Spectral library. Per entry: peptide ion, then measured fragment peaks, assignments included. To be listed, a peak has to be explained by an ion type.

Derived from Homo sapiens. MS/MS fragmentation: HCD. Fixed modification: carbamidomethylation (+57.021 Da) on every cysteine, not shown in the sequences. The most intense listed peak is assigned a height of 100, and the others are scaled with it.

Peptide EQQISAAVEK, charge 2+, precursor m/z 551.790
<peaks>
m/z 129.102 intensiteit 8 = y1-H2O,
m/z 147.112 intensiteit 4 = y1,
m/z 230.113 intensiteit 10 = a2,
m/z 240.097 intensiteit 52 = b2-H2O,
m/z 241.081 intensiteit 6 = b2-NH3,
m/z 257.123 intensiteit 5 = int. QQ,
m/z 258.108 intensiteit 5 = b2,
m/z 258.144 intensiteit 8 = y2-H2O,
m/z 276.156 intensiteit 17 = y2,
m/z 311.170 intensiteit 4 = int. QIS-H2O,
m/z 329.180 intensiteit 8 = int. QIS,
m/z 368.156 intensiteit 55 = b3-H2O,
m/z 375.223 intensiteit 15 = y3,
m/z 414.233 intensiteit 9 = y8-H2O++,
m/z 446.258 intensiteit 22 = y4,
m/z 517.297 intensiteit 14 = y5,
m/z 604.330 intensiteit 100 = y6,
m/z 717.416 intensiteit 34 = y7,
m/z 828.448 intensiteit 8 = y8-NH3,
m/z 845.466 intensiteit 18 = y8
</peaks>
Est. probability: 0.99

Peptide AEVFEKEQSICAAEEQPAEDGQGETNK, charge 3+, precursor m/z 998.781
<peaks>
m/z 120.079 intensiteit 3 = imm. F,
m/z 129.101 intensiteit 20 = y1-H2O,
m/z 133.042 intensiteit 9 = imm. C(cam),
m/z 141.101 intensiteit 6 = int. PA-CO,
m/z 143.080 intensiteit 3 = int. AA,
m/z 147.111 intensiteit 5 = y1,
m/z 169.096 intensiteit 9 = int. PA,
m/z 173.091 intensiteit 14 = a2,
m/z 201.085 intensiteit 40 = b2,
m/z 204.078 intensiteit 5 = int. CA-CO,
m/z 226.116 intensiteit 5 = int. QP,
m/z 232.073 intensiteit 12 = int. CA,
m/z 240.096 intensiteit 10 = int. EQ-H2O,
m/z 241.080 intensiteit 11 = int. EE-H2O,
m/z 258.106 intensiteit 11 = int. EQ,
m/z 259.090 intensiteit 8 = int. EE,
m/z 261.153 intensiteit 8 = y2,
m/z 272.122 intensiteit 5 = int. AAE,
m/z 277.116 intensiteit 4 = int. FE,
m/z 298.137 intensiteit 8 = int. PAE,
m/z 300.153 intensiteit 23 = b3,
m/z 303.110 intensiteit 18 = int. CAA,
m/z 330.127 intensiteit 7 = int. AEE,
m/z 362.200 intensiteit 14 = y3,
m/z 369.138 intensiteit 7 = int. EEQ-H2O,
m/z 376.182 intensiteit 3 = int. EVF,
m/z 387.147 intensiteit 4 = int. EEQ,
m/z 401.162 intensiteit 4 = int. AAEE,
m/z 413.163 intensiteit 11 = int. PAED,
m/z 419.224 intensiteit 4 = a4,
m/z 432.151 intensiteit 12 = int. CAAE,
m/z 447.219 intensiteit 6 = b4,
m/z 458.185 intensiteit 3 = int. AEEQ,
m/z 473.230 intensiteit 3 = y4-H2O,
m/z 491.241 intensiteit 3 = y4,
m/z 524.747 intensiteit 3 = b9++,
m/z 548.263 intensiteit 22 = y5,
m/z 564.244 intensiteit 3 = y11-H2O++,
m/z 573.251 intensiteit 22 = y11++,
m/z 576.262 intensiteit 9 = b5,
m/z 598.241 intensiteit 6 = int. PAEDGQ,
m/z 628.275 intensiteit 7 = y12-H2O++,
m/z 661.302 intensiteit 3 = b11++,
m/z 661.805 intensiteit 3 = b11++ isotope,
m/z 676.318 intensiteit 4 = y6,
m/z 696.817 intensiteit 3 = b12++,
m/z 704.360 intensiteit 3 = b6,
m/z 716.310 intensiteit 3 = y7-NH3,
m/z 733.341 intensiteit 33 = y7,
m/z 815.383 intensiteit 5 = b7-H2O,
m/z 833.399 intensiteit 10 = b7,
m/z 848.365 intensiteit 20 = y8,
m/z 959.395 intensiteit 4 = y9-H2O,
m/z 961.453 intensiteit 13 = b8,
m/z 977.406 intensiteit 16 = y9,
m/z 1030.477 intensiteit 7 = b9-H2O,
m/z 1048.484 intensiteit 14 = b9,
m/z 1127.481 intensiteit 9 = y11-H2O,
m/z 1128.478 intensiteit 12 = y11-NH3,
m/z 1143.561 intensiteit 7 = b10-H2O,
m/z 1145.496 intensiteit 100 = y11,
m/z 1161.570 intensiteit 12 = b10,
m/z 1255.544 intensiteit 5 = y12-H2O,
m/z 1256.529 intensiteit 16 = y12-NH3,
m/z 1273.549 intensiteit 4 = y12,
m/z 1274.550 intensiteit 4 = y23++,
m/z 1321.598 intensiteit 3 = b11,
m/z 1384.594 intensiteit 3 = y13-H2O,
m/z 1385.588 intensiteit 5 = y13-H2O isotope,
m/z 1392.632 intensiteit 5 = b12,
m/z 1402.592 intensiteit 8 = y13,
m/z 1463.674 intensiteit 3 = b13,
m/z 1464.673 intensiteit 3 = b13 isotope,
m/z 1514.621 intensiteit 3 = y14-NH3,
m/z 1531.635 intensiteit 5 = y14,
m/z 1721.752 intensiteit 3 = b15,
m/z 1849.807 intensiteit 3 = b16
</peaks>
Est. probability: 0.99

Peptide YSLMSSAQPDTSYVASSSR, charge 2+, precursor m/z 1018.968
<peaks>
m/z 101.072 intensiteit 1 = imm. Q,
m/z 104.053 intensiteit 1 = imm. M,
m/z 136.076 intensiteit 4 = imm. Y,
m/z 175.119 intensiteit 4 = y1,
m/z 200.103 intensiteit 2 = int. AQ,
m/z 201.124 intensiteit 3 = int. SL,
m/z 217.137 intensiteit 2 = int. LM-CO,
m/z 219.080 intensiteit 2 = int. MS,
m/z 223.108 intensiteit 2 = a2,
m/z 233.092 intensiteit 5 = b2-H2O,
m/z 245.132 intensiteit 2 = int. LM,
m/z 251.103 intensiteit 6 = b2,
m/z 262.152 intensiteit 2 = y2,
m/z 287.136 intensiteit 1 = int. SAQ,
m/z 314.154 intensiteit 2 = int. SLM-H2O,
m/z 332.164 intensiteit 3 = int. SLM,
m/z 346.177 intensiteit 22 = b3-H2O,
m/z 349.184 intensiteit 3 = y3,
m/z 364.187 intensiteit 12 = b3,
m/z 374.168 intensiteit 3 = int. SSAQ,
m/z 377.149 intensiteit 1 = int. MSSA,
m/z 419.195 intensiteit 2 = int. SLMS,
m/z 436.216 intensiteit 6 = y4,
m/z 467.232 intensiteit 2 = a4,
m/z 495.227 intensiteit 2 = b4,
m/z 507.253 intensiteit 11 = y5,
m/z 564.249 intensiteit 2 = b5-H2O,
m/z 582.260 intensiteit 1 = b5,
m/z 606.322 intensiteit 5 = y6,
m/z 640.298 intensiteit 3 = y12-H2O++,
m/z 651.282 intensiteit 1 = b6-H2O,
m/z 669.290 intensiteit 1 = b6,
m/z 722.316 intensiteit 4 = b7-H2O,
m/z 740.329 intensiteit 2 = b7,
m/z 769.387 intensiteit 4 = y7,
m/z 850.373 intensiteit 2 = b8-H2O,
m/z 856.419 intensiteit 5 = y8,
m/z 868.388 intensiteit 3 = b8,
m/z 957.465 intensiteit 13 = y9,
m/z 1072.491 intensiteit 3 = y10,
m/z 1151.533 intensiteit 3 = y11-H2O,
m/z 1152.536 intensiteit 3 = y11-H2O isotope,
m/z 1169.545 intensiteit 100 = y11,
m/z 1279.587 intensiteit 2 = y12-H2O,
m/z 1280.584 intensiteit 6 = y12-NH3,
m/z 1297.604 intensiteit 17 = y12,
m/z 1351.613 intensiteit 1 = y13-NH3,
m/z 1368.642 intensiteit 12 = y13,
m/z 1438.647 intensiteit 2 = y14-NH3,
m/z 1455.672 intensiteit 10 = y14,
m/z 1524.682 intensiteit 1 = y15-H2O,
m/z 1525.682 intensiteit 2 = y15-NH3,
m/z 1542.705 intensiteit 16 = y15,
m/z 1673.746 intensiteit 3 = y16
</peaks>
Est. probability: 0.99

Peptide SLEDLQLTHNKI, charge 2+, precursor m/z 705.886
<peaks>
m/z 101.071 intensiteit 2 = imm. Q,
m/z 102.055 intensiteit 4 = imm. E,
m/z 110.071 intensiteit 13 = imm. H,
m/z 173.128 intensiteit 100 = a2,
m/z 183.112 intensiteit 1 = b2-H2O,
m/z 201.123 intensiteit 42 = b2,
m/z 215.139 intensiteit 7 = int. LT,
m/z 217.081 intensiteit 1 = int. ED-CO,
m/z 227.066 intensiteit 2 = int. ED-H2O,
m/z 229.118 intensiteit 2 = int. DL,
m/z 239.113 intensiteit 5 = int. TH,
m/z 242.150 intensiteit 8 = int. LQ,
m/z 243.134 intensiteit 7 = int. LE,
m/z 243.144 intensiteit 5 = int. NK,
m/z 245.076 intensiteit 7 = int. ED,
m/z 252.109 intensiteit 7 = int. HN,
m/z 260.197 intensiteit 4 = y2,
m/z 312.156 intensiteit 3 = b3-H2O,
m/z 330.166 intensiteit 5 = b3,
m/z 340.150 intensiteit 2 = int. LED-H2O,
m/z 352.198 intensiteit 2 = int. LTH,
m/z 353.156 intensiteit 4 = int. THN,
m/z 357.177 intensiteit 4 = int. DLQ,
m/z 357.213 intensiteit 2 = y3-NH3,
m/z 358.161 intensiteit 6 = int. LED,
m/z 374.240 intensiteit 7 = y3,
m/z 380.204 intensiteit 6 = int. HNK,
m/z 427.182 intensiteit 5 = b4-H2O,
m/z 445.192 intensiteit 12 = b4,
m/z 466.242 intensiteit 3 = int. LTHN,
m/z 481.251 intensiteit 5 = int. THNK,
m/z 486.219 intensiteit 2 = int. EDLQ,
m/z 494.272 intensiteit 3 = y4-NH3,
m/z 511.298 intensiteit 14 = y4,
m/z 530.282 intensiteit 3 = a5,
m/z 540.266 intensiteit 2 = b5-H2O,
m/z 558.276 intensiteit 3 = b5,
m/z 594.335 intensiteit 5 = y5-H2O,
m/z 595.316 intensiteit 3 = y5-NH3,
m/z 596.820 intensiteit 1 = y10-H2O++,
m/z 605.825 intensiteit 2 = y10++,
m/z 612.346 intensiteit 13 = y5,
m/z 686.335 intensiteit 1 = b6,
m/z 708.407 intensiteit 2 = y6-NH3,
m/z 725.431 intensiteit 9 = y6,
m/z 835.479 intensiteit 5 = y7-H2O,
m/z 836.463 intensiteit 8 = y7-NH3,
m/z 853.490 intensiteit 6 = y7,
m/z 949.547 intensiteit 1 = y8-NH3,
m/z 966.572 intensiteit 7 = y8,
m/z 1064.576 intensiteit 2 = y9-NH3,
m/z 1081.600 intensiteit 9 = y9,
m/z 1192.632 intensiteit 3 = y10-H2O,
m/z 1193.621 intensiteit 4 = y10-NH3,
m/z 1210.641 intensiteit 8 = y10
</peaks>
Est. probability: 0.99

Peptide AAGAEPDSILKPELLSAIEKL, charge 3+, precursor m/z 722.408
<peaks>
m/z 101.072 intensiteit 18 = int. AG-CO,
m/z 102.056 intensiteit 16 = imm. E,
m/z 115.087 intensiteit 74 = a2,
m/z 129.066 intensiteit 29 = int. AG,
m/z 143.082 intensiteit 63 = b2,
m/z 173.129 intensiteit 7 = int. SI-CO,
m/z 183.114 intensiteit 8 = int. SI-H2O,
m/z 199.108 intensiteit 5 = int. EP-CO,
m/z 199.181 intensiteit 13 = int. IL-CO,
m/z 200.104 intensiteit 80 = b3,
m/z 201.088 intensiteit 14 = int. AE,
m/z 201.124 intensiteit 12 = int. SI,
m/z 213.088 intensiteit 10 = int. PD,
m/z 227.103 intensiteit 12 = int. EP,
m/z 227.176 intensiteit 6 = int. IL,
m/z 240.135 intensiteit 39 = int. EK-H2O,
m/z 242.187 intensiteit 9 = y2-H2O,
m/z 243.146 intensiteit 28 = a4,
m/z 258.109 intensiteit 20 = int. GAE,
m/z 258.145 intensiteit 12 = int. EK,
m/z 260.198 intensiteit 39 = y2,
m/z 271.141 intensiteit 33 = b4,
m/z 282.109 intensiteit 6 = int. PDS-H2O,
m/z 298.141 intensiteit 5 = int. AEP,
m/z 300.120 intensiteit 17 = int. PDS,
m/z 329.146 intensiteit 21 = int. AGAE,
m/z 340.188 intensiteit 7 = int. PEL,
m/z 355.162 intensiteit 12 = int. GAEP,
m/z 371.230 intensiteit 12 = y3-H2O,
m/z 372.189 intensiteit 13 = a5,
m/z 382.174 intensiteit 5 = b5-H2O,
m/z 389.240 intensiteit 21 = y3,
m/z 400.184 intensiteit 20 = b5,
m/z 413.204 intensiteit 21 = int. PDSI,
m/z 453.274 intensiteit 5 = int. PELL,
m/z 502.325 intensiteit 9 = y4,
m/z 526.289 intensiteit 19 = int. PDSIL,
m/z 556.834 intensiteit 8 = y10++,
m/z 573.362 intensiteit 7 = y5,
m/z 620.882 intensiteit 7 = y11++,
m/z 654.384 intensiteit 16 = int. PDSILK,
m/z 660.395 intensiteit 19 = y6,
m/z 773.483 intensiteit 7 = y7,
m/z 777.482 intensiteit 15 = y14++,
m/z 834.998 intensiteit 6 = y15++,
m/z 874.518 intensiteit 6 = y16-H2O++,
m/z 883.522 intensiteit 100 = y16++,
m/z 939.039 intensiteit 12 = y17-H2O++,
m/z 948.043 intensiteit 14 = y17++,
m/z 983.567 intensiteit 8 = y18++,
m/z 1012.073 intensiteit 38 = y19++,
m/z 1094.649 intensiteit 5 = y10-H2O,
m/z 1112.661 intensiteit 63 = y10,
m/z 1240.757 intensiteit 17 = y11,
m/z 1353.840 intensiteit 11 = y12
</peaks>
Est. probability: 0.99

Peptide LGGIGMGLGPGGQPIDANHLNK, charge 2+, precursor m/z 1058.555
<peaks>
m/z 110.072 intensiteit 60 = imm. H,
m/z 129.102 intensiteit 15 = y1-H2O,
m/z 143.117 intensiteit 7 = a2,
m/z 171.112 intensiteit 5 = b2,
m/z 228.134 intensiteit 23 = b3,
m/z 261.156 intensiteit 22 = y2,
m/z 285.154 intensiteit 5 = int. GGIG,
m/z 374.238 intensiteit 7 = y3,
m/z 398.239 intensiteit 6 = b5,
m/z 501.281 intensiteit 19 = a6,
m/z 511.298 intensiteit 17 = y4,
m/z 529.277 intensiteit 8 = b6,
m/z 558.307 intensiteit 20 = a7,
m/z 568.288 intensiteit 22 = b7-H2O,
m/z 586.299 intensiteit 22 = b7,
m/z 671.387 intensiteit 22 = a8,
m/z 680.853 intensiteit 17 = y13++,
m/z 681.364 intensiteit 22 = b8-H2O,
m/z 696.378 intensiteit 45 = y6,
m/z 699.383 intensiteit 9 = b8,
m/z 709.355 intensiteit 5 = y14++,
m/z 738.391 intensiteit 17 = b9-H2O,
m/z 757.387 intensiteit 5 = y15-NH3++,
m/z 794.400 intensiteit 8 = y16++,
m/z 811.412 intensiteit 33 = y7,
m/z 888.442 intensiteit 21 = y18++,
m/z 985.487 intensiteit 5 = b21++,
m/z 1001.995 intensiteit 8 = y21++,
m/z 1004.509 intensiteit 22 = y9-NH3,
m/z 1021.543 intensiteit 100 = y9,
m/z 1049.550 intensiteit 27 = precursor-H2O++,
m/z 1050.028 intensiteit 24 = precursor-NH3++,
m/z 1077.549 intensiteit 15 = b13-H2O,
m/z 1095.553 intensiteit 20 = b13,
m/z 1149.582 intensiteit 6 = y10,
m/z 1206.604 intensiteit 7 = y11,
m/z 1207.602 intensiteit 8 = y11 isotope,
m/z 1263.620 intensiteit 14 = y12,
m/z 1342.694 intensiteit 5 = y13-H2O,
m/z 1343.667 intensiteit 8 = y13-NH3,
m/z 1360.693 intensiteit 64 = y13,
m/z 1400.688 intensiteit 15 = y14-NH3,
m/z 1417.719 intensiteit 84 = y14,
m/z 1587.805 intensiteit 25 = y16,
m/z 1775.879 intensiteit 7 = y18
</peaks>
Est. probability: 0.99